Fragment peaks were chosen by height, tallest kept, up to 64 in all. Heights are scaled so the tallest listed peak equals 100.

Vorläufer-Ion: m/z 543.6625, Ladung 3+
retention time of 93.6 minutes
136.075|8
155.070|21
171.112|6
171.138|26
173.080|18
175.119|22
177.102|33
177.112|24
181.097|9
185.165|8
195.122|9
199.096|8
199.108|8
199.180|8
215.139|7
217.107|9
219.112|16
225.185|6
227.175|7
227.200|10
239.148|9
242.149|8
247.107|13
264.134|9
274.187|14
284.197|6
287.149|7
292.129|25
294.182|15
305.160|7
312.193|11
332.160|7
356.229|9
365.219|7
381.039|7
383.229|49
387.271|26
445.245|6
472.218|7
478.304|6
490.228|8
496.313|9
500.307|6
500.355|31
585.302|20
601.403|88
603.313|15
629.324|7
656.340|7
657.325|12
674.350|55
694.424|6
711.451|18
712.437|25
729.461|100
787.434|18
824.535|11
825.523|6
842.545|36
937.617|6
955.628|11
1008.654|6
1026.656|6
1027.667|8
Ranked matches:
  (+57.02)-FSPTIALLQTLLVR (possible)
Matched peaks: 171.112 -> int. PT-CO, 175.119 -> y1, 177.102 -> a1, 181.097 -> int. PT-H2O, 199.108 -> int. PT, 199.180 -> int. LL-CO, 215.139 -> int. TI, 227.175 -> int. LL, 242.149 -> int. LQ, 264.134 -> a2, 274.187 -> y2, 292.129 -> b2, 294.182 -> int. PTI-H2O, 312.193 -> int. PTI, 356.229 -> y6-H2O(2+), 383.229 -> int. PTIA, 387.271 -> y3, 472.218 -> b4-H2O, 490.228 -> b4, 496.313 -> int. PTIAL, 500.355 -> y4, 585.302 -> b5-H2O, 601.403 -> y5, 603.313 -> b5, 656.340 -> b6-H2O, 674.350 -> b6, 711.451 -> y6-H2O, 712.437 -> y6-NH3, 729.461 -> y6, 787.434 -> b7, 824.535 -> y7-H2O, 825.523 -> y7-NH3, 842.545 -> y7, 937.617 -> y8-H2O, 955.628 -> y8, 1008.654 -> y9-H2O, 1026.656 -> y9

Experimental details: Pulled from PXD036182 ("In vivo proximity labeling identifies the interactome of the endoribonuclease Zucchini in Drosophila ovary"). This one is from Drosophila melanogaster. Digestion enzyme: trypsin. Acquisition details: instrument Orbitrap Eclipse, fragmentation HCD.